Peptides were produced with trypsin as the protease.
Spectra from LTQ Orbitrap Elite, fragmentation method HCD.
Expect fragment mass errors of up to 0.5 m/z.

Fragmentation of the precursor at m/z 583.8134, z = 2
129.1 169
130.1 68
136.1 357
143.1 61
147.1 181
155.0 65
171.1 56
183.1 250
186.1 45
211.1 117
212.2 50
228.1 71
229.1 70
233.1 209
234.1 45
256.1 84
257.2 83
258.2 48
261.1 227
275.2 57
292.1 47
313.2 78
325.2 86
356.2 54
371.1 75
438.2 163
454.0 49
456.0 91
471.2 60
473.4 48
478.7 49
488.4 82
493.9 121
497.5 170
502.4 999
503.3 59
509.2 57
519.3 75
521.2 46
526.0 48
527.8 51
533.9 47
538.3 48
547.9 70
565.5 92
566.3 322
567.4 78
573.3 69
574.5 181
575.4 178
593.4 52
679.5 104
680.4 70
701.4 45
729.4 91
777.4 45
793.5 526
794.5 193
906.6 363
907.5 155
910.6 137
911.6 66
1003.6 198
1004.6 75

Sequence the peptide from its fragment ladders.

From precursor m/z 583.8134 and charge 2+, the neutral mass comes to 1165.612 Da.

y ladder, starting at 19.018 for water plus a proton, read from the C-terminus:
y1 147.1: +128.1 = K/Q
y2 275.2: +128.1 = K/Q
y3 438.2: +163.0 = Y
y4 509.2: +71.0 = A
y5 566.3: +57.1 = G
y6 679.5: +113.2 = L/I
y7 793.5: +114.0 = N
y8 906.6: +113.1 = L/I
y9 1003.6: +97.0 = P
Going from the last y ion to the whole peptide (MH+): 163.0 = Y

b ladder, starting at 1.007 for a proton, read from the N-terminus:
b2 261.1: +260.1 = a gap that may be E + M, or F + L/I, or L/I + M(+15.99), or P + Y (this step gives no order)
b4 488.4: +227.3 = a gap that may be A + R, or K/Q + V, or L/I + N (this step gives no order)
b ion 729.4: +241.0 = a gap that may be K/Q + L/I (this step gives no order)
From: last b ion; to: whole peptide (MH+ - H2O); difference: 419.2 = a gap of unknown composition

The peptide in the match is YPINLGAYQK, at 1165.613 Da by calculation. The mass differences alone cannot distinguish L from I or K from Q.

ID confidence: 0.99
Peaks accounted for:
  147.1 y1
  275.2 y2
  438.2 y3
  509.2 y4
  566.3 y5
  679.5 y6
  793.5 y7
  906.6 y8
  1003.6 y9
  502.4 y9++
  261.1 b2
  488.4 b4
  729.4 b7
  129.1 y1-H2O
  356.2 b3-H2O
  471.2 b4-NH3
  233.1 a2
  701.4 a7
  567.4 y5 isotope
  794.5 y7 isotope
  907.5 y8 isotope
  1004.6 y9 isotope